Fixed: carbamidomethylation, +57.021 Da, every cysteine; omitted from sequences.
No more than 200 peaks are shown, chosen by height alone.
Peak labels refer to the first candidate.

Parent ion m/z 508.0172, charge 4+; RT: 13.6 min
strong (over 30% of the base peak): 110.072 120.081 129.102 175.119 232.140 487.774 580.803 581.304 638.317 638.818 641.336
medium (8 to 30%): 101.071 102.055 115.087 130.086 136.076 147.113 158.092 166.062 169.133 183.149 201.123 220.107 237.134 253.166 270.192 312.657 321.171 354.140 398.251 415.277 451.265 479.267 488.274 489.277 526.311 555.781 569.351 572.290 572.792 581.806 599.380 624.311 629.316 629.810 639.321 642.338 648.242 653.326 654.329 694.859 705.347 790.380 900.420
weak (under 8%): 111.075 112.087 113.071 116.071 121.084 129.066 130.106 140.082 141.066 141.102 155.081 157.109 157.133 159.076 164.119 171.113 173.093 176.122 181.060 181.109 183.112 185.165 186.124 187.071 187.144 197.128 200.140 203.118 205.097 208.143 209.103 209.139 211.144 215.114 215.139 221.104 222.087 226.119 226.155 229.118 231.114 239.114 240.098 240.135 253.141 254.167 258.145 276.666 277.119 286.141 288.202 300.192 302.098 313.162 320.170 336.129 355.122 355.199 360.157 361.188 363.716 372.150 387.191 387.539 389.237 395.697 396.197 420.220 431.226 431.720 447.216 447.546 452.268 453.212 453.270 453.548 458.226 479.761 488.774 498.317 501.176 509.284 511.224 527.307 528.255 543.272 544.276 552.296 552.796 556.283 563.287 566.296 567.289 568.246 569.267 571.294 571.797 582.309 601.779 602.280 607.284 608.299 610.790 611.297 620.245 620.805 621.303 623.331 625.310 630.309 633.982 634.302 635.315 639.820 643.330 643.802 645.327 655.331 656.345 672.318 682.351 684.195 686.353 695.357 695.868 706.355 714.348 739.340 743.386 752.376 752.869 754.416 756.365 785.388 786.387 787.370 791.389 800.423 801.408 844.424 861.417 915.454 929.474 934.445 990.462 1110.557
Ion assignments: 175.119 y1+; 232.140 y2+; 705.347 y6+; 431.226 y7++; 487.774 y8++; 552.296 y9++; 580.803 y10++; 387.539 y10+++; 638.317 y11++; 694.859 y12++; 752.376 y13++; 270.192 b2+; 398.251 b3+; 526.311 b4+; 641.336 b5+; 321.171 b5++; 754.416 b6+; 528.255 b9++; 157.109 y1-H2O+; 158.092 y1-NH3+; 215.114 y2-NH3+; 844.424 y7-NH3+; 571.797 y10-H2O++; 572.290 y10-NH3++; 629.316 y11-H2O++; 629.810 y11-NH3++; 253.166 b2-NH3+; 623.331 b5-H2O+; 624.311 b5-NH3+; 312.657 b5-NH3++; 498.317 a4+; 286.141 int(LDG); 302.098 int(DGE); 372.150 int(QQD); 101.071 immonium Q; 102.055 immonium E; 112.087 immonium R-NH3; 176.122 y1+ isotope; 254.167 b2-NH3+ isotope; 313.162 b5-NH3++ isotope; 488.274 y8++ isotope; 488.774 y8++ 2nd isotope; 552.796 y9++ isotope; 572.792 y10-NH3++ isotope; 581.304 y10++ isotope; 581.806 y10++ 2nd isotope; 582.309 y10++ 3rd isotope; 625.310 b5-NH3+ isotope; 630.309 y11-NH3++ isotope; 638.818 y11++ isotope; 639.321 y11++ 2nd isotope; 639.820 y11++ 3rd isotope; 642.338 b5+ isotope; 695.357 y12++ isotope; 706.355 y6+ isotope
Matches:
* LRQQDLDGELRSEKEGR [high, 99%]
Molecular formula: C82H141N29O31; Precursor error: +2.4 ppm; Intensity explained: 44%; Source protein: Cell division cycle 5-like protein (CDC5L, Q99459); Protein positions: 242-258; Taxon: Homo sapiens; Neutral mass: 2028.040 Da

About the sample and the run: Species: Homo sapiens. Experimental condition: material: fibroblast cells; treatment: interleukin 1-beta; extract: nuclear protein fraction; method: data-dependent LC-MS/MS, Q Exactive, label-free. Proteolytic enzyme: trypsin. The spectra were recorded with HCD fragmentation.